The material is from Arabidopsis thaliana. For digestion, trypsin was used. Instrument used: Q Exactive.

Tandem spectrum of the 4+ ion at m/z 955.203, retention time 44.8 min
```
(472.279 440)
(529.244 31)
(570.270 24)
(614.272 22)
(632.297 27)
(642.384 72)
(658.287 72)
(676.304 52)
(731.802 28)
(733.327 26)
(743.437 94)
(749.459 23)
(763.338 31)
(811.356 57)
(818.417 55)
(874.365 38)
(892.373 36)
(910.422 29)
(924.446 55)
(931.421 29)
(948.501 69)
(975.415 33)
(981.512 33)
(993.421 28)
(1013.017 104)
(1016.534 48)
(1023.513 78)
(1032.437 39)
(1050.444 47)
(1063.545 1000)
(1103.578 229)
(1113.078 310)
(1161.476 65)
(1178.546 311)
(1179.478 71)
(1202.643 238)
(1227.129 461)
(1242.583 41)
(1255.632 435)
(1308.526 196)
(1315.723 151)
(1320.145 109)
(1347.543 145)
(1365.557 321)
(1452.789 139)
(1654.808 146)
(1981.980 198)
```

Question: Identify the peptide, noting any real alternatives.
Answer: {"EMSKAESETGEEGPMVTESDIQHIVSSWTGIPVEK": "near certain"}

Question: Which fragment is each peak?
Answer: 472.279 (y4); 529.244 (b5-H2O); 642.384 (y6); 658.287 (b6-H2O); 676.304 (b6); 731.802 (b14++); 743.437 (y7); 763.338 (b7); 818.417 (y22+++); 874.365 (b8-H2O); 892.373 (b8); 948.501 (y17++); 975.415 (b9-H2O); 993.421 (b9); 1013.017 (y18++); 1016.534 (y9); 1032.437 (b10-H2O); 1050.444 (b10); 1063.545 (y19++); 1103.578 (y10); 1113.078 (y20++); 1161.476 (b11-H2O); 1179.478 (b11); 1202.643 (y11); 1227.129 (y22++); 1255.632 (y23++); 1308.526 (b12); 1315.723 (y12); 1320.145 (y24++); 1347.543 (b13-H2O); 1365.557 (b13); 1452.789 (y13)

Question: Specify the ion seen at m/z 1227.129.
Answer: m/z 1227.129 is y22++: the last 22 residues (PMVTESDIQHIVSSWTGIPVEK), charge 2+.

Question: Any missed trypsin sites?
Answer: 1 missed, following K4.